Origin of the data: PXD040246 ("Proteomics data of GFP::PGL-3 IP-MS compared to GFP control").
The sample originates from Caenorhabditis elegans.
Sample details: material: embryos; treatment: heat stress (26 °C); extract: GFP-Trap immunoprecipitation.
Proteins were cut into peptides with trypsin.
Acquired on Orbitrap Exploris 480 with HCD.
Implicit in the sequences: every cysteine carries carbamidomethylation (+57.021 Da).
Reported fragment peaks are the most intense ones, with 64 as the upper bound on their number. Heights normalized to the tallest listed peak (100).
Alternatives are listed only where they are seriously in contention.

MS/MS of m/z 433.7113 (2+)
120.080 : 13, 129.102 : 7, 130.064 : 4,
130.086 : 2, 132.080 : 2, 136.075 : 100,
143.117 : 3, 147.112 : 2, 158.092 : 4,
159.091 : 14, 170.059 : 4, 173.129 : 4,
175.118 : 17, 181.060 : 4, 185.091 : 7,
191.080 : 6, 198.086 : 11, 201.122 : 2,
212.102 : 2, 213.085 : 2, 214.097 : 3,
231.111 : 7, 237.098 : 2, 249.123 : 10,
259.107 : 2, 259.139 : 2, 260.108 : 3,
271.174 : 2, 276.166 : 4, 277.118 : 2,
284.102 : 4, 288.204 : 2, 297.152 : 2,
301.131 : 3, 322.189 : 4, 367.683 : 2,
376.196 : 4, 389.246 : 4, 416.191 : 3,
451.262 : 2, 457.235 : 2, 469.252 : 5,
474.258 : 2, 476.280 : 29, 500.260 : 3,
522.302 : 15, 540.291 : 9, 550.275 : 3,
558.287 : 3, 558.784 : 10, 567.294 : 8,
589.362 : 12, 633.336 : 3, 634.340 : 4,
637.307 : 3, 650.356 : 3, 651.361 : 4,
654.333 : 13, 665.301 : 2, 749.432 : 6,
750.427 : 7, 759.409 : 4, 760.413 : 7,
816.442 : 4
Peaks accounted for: 175.118: y1 +R | 322.189: y2 +F | 469.252: y3 +F | 540.291: y4 +A | 654.333: y5 +N | 376.196: y6(2+) +P | 213.085: b2 +DP | 158.092: y1-NH3 | 637.307: y5-NH3 | 367.683: y6-NH3(2+) | 185.091: a2 | 120.080: F immonium
Leading candidate: DPNAFFR 0.99
Modified residues: none; Molecular formula: C40H55N11O11; Calculated mass: 865.4083 Da; Share of listed intensity explained: 19%; Backbone bonds with an ion: 6 of 6; Protein: RRM domain-containing protein (sup-46, Q9XVS2); Position in protein: 123-129; Protein's organism: Caenorhabditis elegans; Measured neutral mass: 865.408 Da